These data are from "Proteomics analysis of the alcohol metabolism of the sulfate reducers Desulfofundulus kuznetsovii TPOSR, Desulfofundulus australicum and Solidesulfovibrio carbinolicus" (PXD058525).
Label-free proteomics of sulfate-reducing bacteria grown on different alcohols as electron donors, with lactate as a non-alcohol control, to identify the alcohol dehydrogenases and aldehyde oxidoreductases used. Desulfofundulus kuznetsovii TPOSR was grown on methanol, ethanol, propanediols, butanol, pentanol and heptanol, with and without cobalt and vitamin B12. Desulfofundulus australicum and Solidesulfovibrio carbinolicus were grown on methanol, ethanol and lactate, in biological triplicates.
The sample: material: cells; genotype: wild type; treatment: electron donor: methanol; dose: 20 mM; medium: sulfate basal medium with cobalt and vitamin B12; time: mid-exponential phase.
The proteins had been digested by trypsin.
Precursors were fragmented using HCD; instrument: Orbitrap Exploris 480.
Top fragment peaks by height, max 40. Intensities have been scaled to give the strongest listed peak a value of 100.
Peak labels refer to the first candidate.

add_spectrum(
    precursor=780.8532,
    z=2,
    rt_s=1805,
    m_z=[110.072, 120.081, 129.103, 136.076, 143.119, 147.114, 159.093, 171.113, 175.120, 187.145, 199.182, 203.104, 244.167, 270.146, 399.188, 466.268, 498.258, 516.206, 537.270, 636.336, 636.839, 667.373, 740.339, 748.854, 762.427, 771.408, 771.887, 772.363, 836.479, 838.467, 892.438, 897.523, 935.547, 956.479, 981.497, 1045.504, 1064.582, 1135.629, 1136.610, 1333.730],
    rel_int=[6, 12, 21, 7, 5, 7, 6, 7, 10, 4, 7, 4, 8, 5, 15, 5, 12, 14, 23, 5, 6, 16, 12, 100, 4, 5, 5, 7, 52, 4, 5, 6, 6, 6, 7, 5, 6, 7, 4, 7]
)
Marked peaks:
748.854	precursor-CH4SO++
516.206	b4
120.081	immonium F
175.120	y1
136.076	immonium Y
981.497	y8-CH4SO
159.093	immonium W
1045.504	y8
Putative IDs: {"RDEDGYFWIM[+15.9949]GR": 0.60}
Observed mass: 1559.692 Da